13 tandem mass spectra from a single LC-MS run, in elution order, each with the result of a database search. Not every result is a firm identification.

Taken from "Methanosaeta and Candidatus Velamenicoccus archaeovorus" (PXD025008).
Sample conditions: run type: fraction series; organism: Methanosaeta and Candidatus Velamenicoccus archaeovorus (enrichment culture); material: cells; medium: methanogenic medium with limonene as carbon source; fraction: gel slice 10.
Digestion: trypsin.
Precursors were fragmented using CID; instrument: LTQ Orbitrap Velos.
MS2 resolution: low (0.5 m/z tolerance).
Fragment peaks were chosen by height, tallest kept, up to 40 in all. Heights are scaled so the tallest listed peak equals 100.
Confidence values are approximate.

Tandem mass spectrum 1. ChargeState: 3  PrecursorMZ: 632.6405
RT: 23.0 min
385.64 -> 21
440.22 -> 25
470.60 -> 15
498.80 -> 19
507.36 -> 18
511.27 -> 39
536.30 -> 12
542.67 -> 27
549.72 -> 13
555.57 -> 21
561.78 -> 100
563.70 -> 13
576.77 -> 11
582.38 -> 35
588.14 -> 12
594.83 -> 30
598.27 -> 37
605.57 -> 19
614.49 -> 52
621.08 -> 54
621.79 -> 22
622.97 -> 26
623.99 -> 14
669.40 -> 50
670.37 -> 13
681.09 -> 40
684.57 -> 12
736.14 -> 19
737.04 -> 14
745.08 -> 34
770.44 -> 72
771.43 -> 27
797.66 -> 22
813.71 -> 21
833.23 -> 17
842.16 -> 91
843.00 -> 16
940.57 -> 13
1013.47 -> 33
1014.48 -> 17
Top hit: NVGHQGEYAGITSAAHAGR
Assignment confidence: firm
Fragment annotation: y17^3 at 561.78 | y17^2 at 842.16 | y8 at 770.44 | b12^2 at 614.49 | y7 at 669.40 | y14^2 at 681.09 | y5 at 511.27 | y6 at 582.38 | y15^2 at 745.08 | b10 at 1013.47 | y18^3 at 594.83 | y8 M+1 at 771.43 | y16^3 at 542.67 | y4 at 440.22 | b16^2 at 797.66 | y16^2 at 813.71 | b12-H2O^2 at 605.57 | b10^2 at 507.36 | b17^2 or y17-H2O^2 at 833.23 | b10 M+1 at 1014.48 | y10 at 940.57 | b11^2 at 563.70 | y7 M+1 at 670.37 | b14-H2O^2 at 684.57 | b5 at 536.30 | y12^2 at 588.14

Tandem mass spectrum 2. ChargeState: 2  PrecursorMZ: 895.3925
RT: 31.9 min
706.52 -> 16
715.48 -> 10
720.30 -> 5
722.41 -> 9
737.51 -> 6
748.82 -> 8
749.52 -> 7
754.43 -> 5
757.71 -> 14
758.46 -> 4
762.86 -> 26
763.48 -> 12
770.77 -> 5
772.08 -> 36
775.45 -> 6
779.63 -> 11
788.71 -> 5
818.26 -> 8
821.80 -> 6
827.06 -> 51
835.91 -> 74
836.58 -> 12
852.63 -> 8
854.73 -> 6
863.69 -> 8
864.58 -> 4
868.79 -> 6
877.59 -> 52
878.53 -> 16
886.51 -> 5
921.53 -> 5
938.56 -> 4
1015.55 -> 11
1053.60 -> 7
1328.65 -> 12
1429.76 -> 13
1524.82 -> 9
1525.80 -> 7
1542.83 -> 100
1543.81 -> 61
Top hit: DVSENTEYDKM[Oxidation]TIQT
Assignment confidence: firm
Fragment annotation: b13 at 1542.83 | b14^2 at 835.91 | b13 M+1 at 1543.81 | b13^2 at 772.08 | b12 at 1429.76 | b11 at 1328.65 | y13-H2O^2 at 779.63 | y8 at 1015.55 | b12^2 at 715.48 | b13-H2O at 1524.82 | y7 at 852.63 | b9 at 1053.60 | b7 at 775.45 | y6 at 737.51 | prec-H2O^2 at 886.51 | b8-NH3 at 921.53 | y13^2 at 788.71 | b7-NH3 at 758.46 | b8 at 938.56

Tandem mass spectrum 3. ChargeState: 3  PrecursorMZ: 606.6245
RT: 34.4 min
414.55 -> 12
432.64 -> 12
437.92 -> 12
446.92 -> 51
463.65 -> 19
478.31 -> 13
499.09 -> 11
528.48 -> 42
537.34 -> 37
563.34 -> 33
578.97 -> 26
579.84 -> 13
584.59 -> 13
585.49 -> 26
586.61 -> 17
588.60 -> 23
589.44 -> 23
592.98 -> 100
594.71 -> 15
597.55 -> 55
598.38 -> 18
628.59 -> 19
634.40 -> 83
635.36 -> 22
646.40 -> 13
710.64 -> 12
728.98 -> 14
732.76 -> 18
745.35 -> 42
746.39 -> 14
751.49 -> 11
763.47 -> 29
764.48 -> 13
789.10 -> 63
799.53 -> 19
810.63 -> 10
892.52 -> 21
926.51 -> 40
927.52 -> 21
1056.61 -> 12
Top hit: KLPSGYVM[Oxidation]YEAN[Deamidated]DVSK
Assignment confidence: good
Fragment annotation: b10^2 at 592.98 | y6 at 634.40 | y14^2 at 789.10 | b8^2 at 446.92 | b9^2 at 528.48 | y8 at 926.51 | y9^2 at 537.34 | y5 at 563.34 | y7 at 763.47 | y6 M+1 at 635.36 | y8 M+1 at 927.52 | b8 at 892.52 | b11^2 at 628.59 | y8^2 at 463.65 | y7 M+1 at 764.48 | b6 at 646.40 | b8-H2O^2 at 437.92

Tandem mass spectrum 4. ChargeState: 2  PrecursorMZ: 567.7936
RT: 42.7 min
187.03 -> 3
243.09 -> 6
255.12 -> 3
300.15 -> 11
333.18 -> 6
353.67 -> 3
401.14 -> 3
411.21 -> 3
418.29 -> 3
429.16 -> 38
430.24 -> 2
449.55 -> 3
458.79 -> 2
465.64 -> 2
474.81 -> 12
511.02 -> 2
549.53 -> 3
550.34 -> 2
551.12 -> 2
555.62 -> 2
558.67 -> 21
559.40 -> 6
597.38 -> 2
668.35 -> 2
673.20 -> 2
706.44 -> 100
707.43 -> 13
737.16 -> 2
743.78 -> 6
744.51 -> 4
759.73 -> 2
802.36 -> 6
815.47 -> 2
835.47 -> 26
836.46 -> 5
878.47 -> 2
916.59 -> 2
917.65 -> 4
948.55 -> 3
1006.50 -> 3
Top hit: N[Deamidated]ALEPYLSAR
Assignment confidence: fair
Fragment annotation: y6 at 706.44 | b4 at 429.16 | y7 at 835.47 | prec-H2O^2 at 558.67 | y6 M+1 at 707.43 | y8^2 at 474.81 | b3 at 300.15 | y3 at 333.18 | b7 at 802.36 | y7 M+1 at 836.46 | y8 at 948.55 | a4 at 401.14 | y6^2 at 353.67 | b4-H2O at 411.21 | b2 at 187.03 | y7^2 at 418.29 | b4 M+1 at 430.24

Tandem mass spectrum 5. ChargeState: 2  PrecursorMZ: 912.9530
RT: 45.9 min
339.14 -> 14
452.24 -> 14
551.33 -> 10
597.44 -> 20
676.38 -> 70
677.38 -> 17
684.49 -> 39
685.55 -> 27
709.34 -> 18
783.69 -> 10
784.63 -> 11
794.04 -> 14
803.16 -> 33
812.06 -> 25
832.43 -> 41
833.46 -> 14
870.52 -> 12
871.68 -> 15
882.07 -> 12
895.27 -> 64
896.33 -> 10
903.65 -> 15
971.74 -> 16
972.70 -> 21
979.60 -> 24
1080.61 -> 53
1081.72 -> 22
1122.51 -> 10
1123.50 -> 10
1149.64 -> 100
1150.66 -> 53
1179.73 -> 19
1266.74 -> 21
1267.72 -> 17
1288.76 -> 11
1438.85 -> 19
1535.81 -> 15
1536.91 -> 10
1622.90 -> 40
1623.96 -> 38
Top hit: DTGITASVTFRPTSTSPS
Assignment confidence: firm
Fragment annotation: b11 at 1149.64 | y7 at 676.38 | y10 at 1080.61 | b11 M+1 at 1150.66 | y8 at 832.43 | b16 at 1622.90 | b16 M+1 at 1623.96 | b16-H2O^2 at 803.16 | b16^2 at 812.06 | y9 at 979.60 | y10 M+1 at 1081.72 | y12 at 1266.74 | y14 at 1438.85 | y11 at 1179.73 | y7 M+1 at 677.38 | y12 M+1 at 1267.72 | b15 at 1535.81 | y8 M+1 at 833.46 | b15 M+1 at 1536.91

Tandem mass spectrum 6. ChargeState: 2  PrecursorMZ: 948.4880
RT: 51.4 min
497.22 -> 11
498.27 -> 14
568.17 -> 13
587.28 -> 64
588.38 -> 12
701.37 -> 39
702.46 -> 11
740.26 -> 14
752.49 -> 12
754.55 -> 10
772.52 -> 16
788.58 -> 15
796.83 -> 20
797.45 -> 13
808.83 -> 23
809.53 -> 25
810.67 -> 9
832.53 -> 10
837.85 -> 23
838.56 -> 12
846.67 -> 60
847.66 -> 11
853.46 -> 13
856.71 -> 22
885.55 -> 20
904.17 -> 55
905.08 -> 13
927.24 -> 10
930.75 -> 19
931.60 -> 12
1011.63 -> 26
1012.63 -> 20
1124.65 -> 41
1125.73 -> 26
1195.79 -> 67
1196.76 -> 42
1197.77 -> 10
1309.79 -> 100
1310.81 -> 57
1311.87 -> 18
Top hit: ALGKPTGDLSALANPDAVDA
Assignment confidence: firm
Fragment annotation: b14 at 1309.79 | b13 at 1195.79 | y6 at 587.28 | b18^2 at 846.67 | b14 M+1 at 1310.81 | b19^2 or y19-H2O^2 at 904.17 | b13 M+1 at 1196.76 | b12 at 1124.65 | y7 at 701.37 | b11 at 1011.63 | b12 M+1 at 1125.73 | y18^2 at 856.71 | y9 at 885.55 | b11 M+1 at 1012.63 | y8 at 772.52 | b9 at 853.46 | y6 M+1 at 588.38 | y7 M+1 at 702.46

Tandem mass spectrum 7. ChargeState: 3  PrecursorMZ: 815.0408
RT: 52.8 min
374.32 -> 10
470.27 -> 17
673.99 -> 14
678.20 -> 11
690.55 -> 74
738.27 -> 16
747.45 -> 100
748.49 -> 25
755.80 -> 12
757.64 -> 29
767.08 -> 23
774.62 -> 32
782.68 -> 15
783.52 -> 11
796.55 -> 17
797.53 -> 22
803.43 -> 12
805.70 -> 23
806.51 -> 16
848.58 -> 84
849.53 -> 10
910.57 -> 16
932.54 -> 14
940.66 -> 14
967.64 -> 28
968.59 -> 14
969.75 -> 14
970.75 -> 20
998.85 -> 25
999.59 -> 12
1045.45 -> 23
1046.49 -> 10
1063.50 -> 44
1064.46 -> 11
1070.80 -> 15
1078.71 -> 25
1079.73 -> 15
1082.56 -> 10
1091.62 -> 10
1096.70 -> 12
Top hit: EMGSRLEEMPGEEGYPAYLGAR via the M+1 peak
Assignment confidence: good
Fragment annotation: y7 at 747.45 | b15^2 at 848.58 | y13^2 at 690.55 | b9 at 1063.50 | y9 at 967.64 | y7 M+1 at 748.49 | b9-H2O at 1045.45 | b14^2 at 767.08 | b13^2 at 738.27 | y8 at 910.57 | b19^2 at 1070.80 | b8 or b17^2 at 932.54 | y9 M+1 at 968.59 | b12^2 at 673.99 | y10 at 1096.70 | y14^2 at 755.80 | b7 at 803.43 | b9 M+1 at 1064.46 | y20^2 at 1091.62 | y7^2 at 374.32

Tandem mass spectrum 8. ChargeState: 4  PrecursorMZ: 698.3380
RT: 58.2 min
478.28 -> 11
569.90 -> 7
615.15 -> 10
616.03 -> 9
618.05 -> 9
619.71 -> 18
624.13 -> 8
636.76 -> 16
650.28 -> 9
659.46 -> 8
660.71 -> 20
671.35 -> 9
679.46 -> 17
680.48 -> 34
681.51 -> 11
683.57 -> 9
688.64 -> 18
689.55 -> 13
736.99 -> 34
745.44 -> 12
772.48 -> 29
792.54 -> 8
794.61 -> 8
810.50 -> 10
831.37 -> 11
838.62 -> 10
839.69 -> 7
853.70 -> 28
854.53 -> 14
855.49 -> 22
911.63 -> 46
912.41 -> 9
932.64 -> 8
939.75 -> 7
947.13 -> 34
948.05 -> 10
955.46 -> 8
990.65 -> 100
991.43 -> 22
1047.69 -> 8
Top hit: GKLPAETISADYALEYGTDSLYM[Oxidation]HK via the M+1 peak
Assignment confidence: good
Fragment annotation: y17^2 at 990.65 | y15^2 at 911.63 | y11^2 at 680.48 | y16^2 at 947.13 | y12^2 at 736.99 | y13^2 at 772.48 | b7-H2O at 679.46 | y22^3 at 831.37 | b8 at 810.50 | b8-H2O at 792.54 | y6 at 794.61 | b13^2 at 659.46 | b12^2 at 624.13 | y14^3 at 569.90

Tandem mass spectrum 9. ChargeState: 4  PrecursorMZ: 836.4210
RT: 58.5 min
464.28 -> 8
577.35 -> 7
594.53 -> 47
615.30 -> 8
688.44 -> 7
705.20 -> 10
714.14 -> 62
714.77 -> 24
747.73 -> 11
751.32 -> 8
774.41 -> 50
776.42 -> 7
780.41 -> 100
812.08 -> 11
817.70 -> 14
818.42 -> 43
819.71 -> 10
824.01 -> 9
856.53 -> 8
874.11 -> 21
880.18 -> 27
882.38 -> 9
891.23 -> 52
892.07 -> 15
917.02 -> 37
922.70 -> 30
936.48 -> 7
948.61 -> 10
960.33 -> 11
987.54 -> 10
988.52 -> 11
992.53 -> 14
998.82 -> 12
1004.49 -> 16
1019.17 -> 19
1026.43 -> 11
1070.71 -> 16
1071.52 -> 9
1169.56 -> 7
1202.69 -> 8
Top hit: WYNIQADLPTPM[Oxidation]DPPLHPATGKPAVPDDLR via the M+1 peak
Assignment confidence: good
Fragment annotation: y22^3 at 780.41 | y6 at 714.14 | b7 or y17^2 at 891.23 | y17^3 at 594.53 | y26^3 at 922.70 | y20^2 at 1070.71 | b8 at 1004.49 | y23^3 at 817.70 | y27^3 at 960.33 | y21^3 at 747.73 | b5 at 705.20 | y18^2 at 948.61 | y8 at 882.38 | b10 at 1202.69 | y5 at 615.30 | b3 at 464.28 | b4 at 577.35 | b6 at 776.42 | y22^2 at 1169.56

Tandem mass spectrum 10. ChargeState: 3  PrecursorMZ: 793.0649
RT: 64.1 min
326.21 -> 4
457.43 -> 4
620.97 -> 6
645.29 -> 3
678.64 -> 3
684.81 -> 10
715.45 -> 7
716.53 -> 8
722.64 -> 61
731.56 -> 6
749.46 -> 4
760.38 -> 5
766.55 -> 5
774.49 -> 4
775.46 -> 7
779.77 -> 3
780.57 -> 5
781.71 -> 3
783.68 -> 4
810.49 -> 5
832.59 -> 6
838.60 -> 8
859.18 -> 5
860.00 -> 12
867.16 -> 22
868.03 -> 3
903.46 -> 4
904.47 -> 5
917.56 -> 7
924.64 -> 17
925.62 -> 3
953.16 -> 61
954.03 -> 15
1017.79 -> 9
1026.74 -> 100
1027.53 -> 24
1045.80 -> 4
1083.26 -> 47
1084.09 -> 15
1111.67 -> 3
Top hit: VLIFGN[Deamidated]GGSAADSQHFATELVSR
Assignment confidence: good
Fragment annotation: y20^2 at 1026.74 | y21^3 at 722.64 | y19^2 at 953.16 | y21^2 at 1083.26 | y17^2 at 867.16 | y18^2 at 924.64 | y20^3 at 684.81 | y20-H2O^2 or y20-NH3^2 at 1017.79 | y21-H2O^3 at 716.53 | y16^2 at 838.60 | y7 at 775.46 | b10 at 917.56 | y8-H2O at 904.47 | y14^2 at 766.55 | b3 at 326.21 | b6 at 645.29

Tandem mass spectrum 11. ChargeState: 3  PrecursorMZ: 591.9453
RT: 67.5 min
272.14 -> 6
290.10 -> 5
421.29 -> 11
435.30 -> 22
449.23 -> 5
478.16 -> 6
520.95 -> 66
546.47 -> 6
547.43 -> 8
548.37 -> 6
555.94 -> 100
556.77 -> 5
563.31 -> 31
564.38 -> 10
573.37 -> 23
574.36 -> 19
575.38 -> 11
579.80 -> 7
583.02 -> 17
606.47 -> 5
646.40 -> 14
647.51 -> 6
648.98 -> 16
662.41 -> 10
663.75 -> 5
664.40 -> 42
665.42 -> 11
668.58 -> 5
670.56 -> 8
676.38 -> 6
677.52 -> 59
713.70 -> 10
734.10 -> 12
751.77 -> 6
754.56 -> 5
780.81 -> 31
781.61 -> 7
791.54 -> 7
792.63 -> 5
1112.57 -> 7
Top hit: GSYLGWN[Deamidated]GFEVQYPR
Assignment confidence: good
Fragment annotation: y9^2 at 555.94 | y11^2 at 677.52 | b6 at 664.40 | y4 at 563.31 | y3 at 435.30 | y10^2 at 648.98 | b6-H2O at 646.40 | y12^2 at 734.10 | b4 at 421.29 | b6 M+1 at 665.42 | y4 M+1 at 564.38 | y5 at 662.41 | b12^2 at 670.56 | b10 at 1112.57 | y2 at 272.14 | b5 at 478.16 | b6-H2O M+1 at 647.51 | b11^2 at 606.47 | y11-H2O^2 at 668.58 | b3-H2O at 290.10

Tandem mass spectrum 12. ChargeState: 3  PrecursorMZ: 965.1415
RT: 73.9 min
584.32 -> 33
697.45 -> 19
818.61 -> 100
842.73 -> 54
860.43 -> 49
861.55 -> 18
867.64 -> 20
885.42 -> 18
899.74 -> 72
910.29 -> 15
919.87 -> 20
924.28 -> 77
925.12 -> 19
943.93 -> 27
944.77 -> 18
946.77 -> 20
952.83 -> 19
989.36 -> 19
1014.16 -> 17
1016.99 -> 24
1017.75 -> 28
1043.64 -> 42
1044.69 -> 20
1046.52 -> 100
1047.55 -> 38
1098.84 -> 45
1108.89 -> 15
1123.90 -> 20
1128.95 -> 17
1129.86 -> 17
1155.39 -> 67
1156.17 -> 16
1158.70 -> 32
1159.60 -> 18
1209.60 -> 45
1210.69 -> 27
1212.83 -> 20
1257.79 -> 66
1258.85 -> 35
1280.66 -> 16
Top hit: LAEILHPGIALEPEEAYGEYLDFM[Oxidation]R via the M+1 peak
Assignment confidence: firm
Fragment annotation: y13^2 at 818.61 | y8 at 1046.52 | b17^2 at 924.28 | b21^2 at 1155.39 | b12 at 1257.79 | b16^2 at 842.73 | y6 at 860.43 | b20^2 at 1098.84 | y9 at 1209.60 | y8 M+1 at 1047.55 | b12 M+1 at 1258.85 | y4 at 584.32 | y9 M+1 at 1210.69 | b19^2 at 1016.99 | b22^2 at 1212.83 | y5 at 697.45 | b18^2 at 952.83 | y7 at 989.36 | y6 M+1 at 861.55 | y10 at 1280.66 | y19^2 at 1108.89

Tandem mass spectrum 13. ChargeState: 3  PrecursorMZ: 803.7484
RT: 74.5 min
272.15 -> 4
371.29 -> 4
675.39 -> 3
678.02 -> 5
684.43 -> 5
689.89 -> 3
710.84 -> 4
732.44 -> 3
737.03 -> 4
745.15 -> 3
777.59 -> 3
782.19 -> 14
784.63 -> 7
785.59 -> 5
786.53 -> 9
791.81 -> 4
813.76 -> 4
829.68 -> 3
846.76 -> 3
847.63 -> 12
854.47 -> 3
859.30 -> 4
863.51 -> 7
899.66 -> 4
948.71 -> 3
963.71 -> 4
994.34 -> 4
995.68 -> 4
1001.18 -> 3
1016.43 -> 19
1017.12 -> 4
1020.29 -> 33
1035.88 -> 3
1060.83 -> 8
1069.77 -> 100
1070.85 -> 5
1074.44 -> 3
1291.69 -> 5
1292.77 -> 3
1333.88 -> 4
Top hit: LAVETGLYPIFEYEN[Deamidated]GQLVPR
Assignment confidence: good
Fragment annotation: b19^2 at 1069.77 | b18^2 at 1020.29 | y13^2 at 782.19 | b8 at 847.63 | b19-H2O^2 at 1060.83 | y14^2 at 863.51 | y7 at 784.63 | b7 at 684.43 | b17^2 at 963.71 | y2 at 272.15 | b12 at 1333.88 | b14^2 at 813.76 | b16^2 at 899.66 | y3 at 371.29 | b8-H2O at 829.68 | y16^2 at 948.71